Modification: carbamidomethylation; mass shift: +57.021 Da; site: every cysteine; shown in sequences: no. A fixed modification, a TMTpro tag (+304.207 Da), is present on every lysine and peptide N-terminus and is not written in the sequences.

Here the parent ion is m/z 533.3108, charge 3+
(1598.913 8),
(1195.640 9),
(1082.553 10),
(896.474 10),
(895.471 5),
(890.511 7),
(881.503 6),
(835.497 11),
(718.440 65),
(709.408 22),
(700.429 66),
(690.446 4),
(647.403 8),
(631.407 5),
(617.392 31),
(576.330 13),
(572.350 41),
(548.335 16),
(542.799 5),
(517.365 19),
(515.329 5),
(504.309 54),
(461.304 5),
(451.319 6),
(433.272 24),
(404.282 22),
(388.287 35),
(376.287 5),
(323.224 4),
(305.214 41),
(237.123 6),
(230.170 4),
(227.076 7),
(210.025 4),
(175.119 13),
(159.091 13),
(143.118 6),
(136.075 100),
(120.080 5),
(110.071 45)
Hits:
1. VLWGEHGVIQR | very high
Modified residues: only the fixed ones; Elemental formula: C67[13C]7H117N19[15N]2O18; Error: +2.8 ppm; Bonds covered: 7 of 10; Precursor neutral mass: 1596.911 Da; Residues whose order the peaks leave open: G4-E5, V8-Q10
Peaks accounted for:
- immonium H, 110.071
- immonium W, 159.091
- y1, 175.119
- cleaved tag, 305.214
- a1, 376.287
- b1, 404.282
- y4, 515.329
- b2, 517.365
- y5, 572.350
- y6, 709.408
- y8, 895.471

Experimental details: The peptides result from digestion with trypsin. Instrument used: Orbitrap Exploris 480. Peaks come from MaxQuant's processed lists, in which most multiply charged fragments are given as 1+.